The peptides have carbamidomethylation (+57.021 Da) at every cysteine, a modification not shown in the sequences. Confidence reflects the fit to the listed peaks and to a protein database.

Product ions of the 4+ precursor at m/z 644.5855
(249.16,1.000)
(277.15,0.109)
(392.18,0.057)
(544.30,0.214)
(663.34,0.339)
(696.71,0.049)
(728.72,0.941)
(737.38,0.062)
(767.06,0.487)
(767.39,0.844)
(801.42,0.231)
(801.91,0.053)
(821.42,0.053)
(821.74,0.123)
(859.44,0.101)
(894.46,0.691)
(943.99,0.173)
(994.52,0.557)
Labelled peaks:
| m/z | ion |
|---|---|
| 544.30 | y9^2+ |
| 737.38 | y13^2+ |
| 801.42 | y14^2+ |
| 894.46 | y16^2+ |
| 943.99 | y17^2+ |
| 994.52 | y18^2+ |
| 663.34 | y18^3+ |
| 728.72 | y20^3+ |
| 767.06 | y21^3+ |
| 821.42 | y22^3+ |
| 277.15 | b2 |
| 392.18 | b3 |
| 249.16 | a2 |
| 767.39 | y21^3+ 13C |
Peptide call: LYDPVTVADKAAEDAMRELIQAR
Conf.: 0.90
Theoretical neutral mass: 2574.3112 Da
Error: +0.7 ppm
Explained intensity: 95%
Backbone bonds with an ion: 9 of 22
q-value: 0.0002
Protein: Histidinol-phosphatase (PP_3157, Q88I44)
Protein positions: 43-65
Precursor neutral mass: 2574.313 Da

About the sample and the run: Sample: Pseudomonas putida KT2440. Experimental condition: strain: PaW85 (KT2440 isogenic); material: whole cells; genotype: rluA deletion; medium: M9 glucose + casamino acids; time: mid-log phase. Enzyme: trypsin. Tandem mass spectra were obtained on LTQ Orbitrap XL.